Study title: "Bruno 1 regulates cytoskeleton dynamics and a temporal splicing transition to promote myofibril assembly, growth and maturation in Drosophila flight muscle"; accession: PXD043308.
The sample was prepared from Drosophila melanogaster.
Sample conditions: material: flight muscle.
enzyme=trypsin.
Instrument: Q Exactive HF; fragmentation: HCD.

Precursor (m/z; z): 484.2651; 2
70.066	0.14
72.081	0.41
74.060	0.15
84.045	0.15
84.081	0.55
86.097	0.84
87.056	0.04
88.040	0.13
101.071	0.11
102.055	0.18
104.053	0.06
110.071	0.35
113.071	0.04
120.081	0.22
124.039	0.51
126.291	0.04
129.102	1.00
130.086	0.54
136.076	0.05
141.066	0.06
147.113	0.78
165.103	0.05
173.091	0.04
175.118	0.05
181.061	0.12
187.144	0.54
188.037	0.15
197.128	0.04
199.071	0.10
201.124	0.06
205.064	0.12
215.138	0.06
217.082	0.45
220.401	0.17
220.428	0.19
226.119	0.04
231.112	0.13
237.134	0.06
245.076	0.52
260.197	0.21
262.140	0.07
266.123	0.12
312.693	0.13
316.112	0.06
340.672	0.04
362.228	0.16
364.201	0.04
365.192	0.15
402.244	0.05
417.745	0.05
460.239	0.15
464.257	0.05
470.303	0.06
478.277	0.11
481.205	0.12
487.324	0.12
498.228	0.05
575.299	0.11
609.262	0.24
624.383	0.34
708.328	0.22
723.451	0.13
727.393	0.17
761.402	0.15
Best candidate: DEVHQVLK (secure, 99%)
Modifications: none
Molecular formula: C42H70N12O14
Theoretical neutral mass: 966.5134 Da
Share of listed intensity explained: 66%
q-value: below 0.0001
Neutral mass: 966.516 Da
Order taken from the database: D1-E2
Fragment annotation:
72.08: imm. V
84.05: imm. E-H2O
84.08: imm. K-NH3
86.10: imm. L/I
88.04: a1
101.07: imm. Q
102.06: imm. E
110.07: imm. H
129.10: y1-H2O
130.09: y1-NH3
147.11: y1
217.08: a2
237.13: VH internal
245.08: b2
260.20: y2
266.12: HQ internal
312.69: y5++
362.23: y6++
365.19: VHQ internal
417.75: y7-H2O++
478.28: HQVL internal
481.21: b4
487.32: y4
609.26: b5
624.38: y5
708.33: b6
723.45: y6